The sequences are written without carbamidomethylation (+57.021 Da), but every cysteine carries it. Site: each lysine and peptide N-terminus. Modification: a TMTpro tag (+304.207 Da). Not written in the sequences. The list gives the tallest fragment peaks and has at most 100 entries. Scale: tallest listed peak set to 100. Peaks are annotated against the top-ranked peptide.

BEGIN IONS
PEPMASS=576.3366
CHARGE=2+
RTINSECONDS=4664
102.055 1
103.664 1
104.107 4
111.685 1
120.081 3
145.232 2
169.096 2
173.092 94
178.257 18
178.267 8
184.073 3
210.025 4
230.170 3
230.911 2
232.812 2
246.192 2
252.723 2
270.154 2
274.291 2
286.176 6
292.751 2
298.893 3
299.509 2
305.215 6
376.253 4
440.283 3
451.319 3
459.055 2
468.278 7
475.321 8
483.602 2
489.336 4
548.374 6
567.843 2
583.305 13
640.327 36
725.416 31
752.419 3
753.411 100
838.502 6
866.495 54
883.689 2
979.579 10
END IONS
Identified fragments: {"173.09": "y_2", "286.18": "y_3", "468.28": "b_1", "583.31": "b_2", "640.33": "b_3", "753.41": "b_4", "866.50": "b_5", "979.58": "b_6", "440.28": "a_1", "725.42": "a_4", "838.50": "a_5", "305.22": "tag ion"}
Ranked matches: {"YDGIILPG": 0.99}
Chemical formula: C48[13C]7H87N9[15N]2O15 | Precursor error: +2.4 ppm | Source protein: Large ribosomal subunit protein uL5 (Rpl11, Q9CXW4) | Location: 170-177 | Organism: Mus musculus | Precursor neutral mass: 1150.659 Da | Residues the ladder does not order: P7-G8

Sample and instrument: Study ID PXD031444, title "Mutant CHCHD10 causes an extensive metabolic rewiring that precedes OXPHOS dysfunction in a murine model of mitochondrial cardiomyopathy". The sample comes from Mus musculus. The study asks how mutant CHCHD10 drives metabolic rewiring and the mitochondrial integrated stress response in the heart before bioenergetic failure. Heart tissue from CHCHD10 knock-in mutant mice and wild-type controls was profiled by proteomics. Experimental condition: material: heart. The protein sample was treated with trypsin for digestion. Instrument: Orbitrap Fusion Lumos; fragmentation: HCD.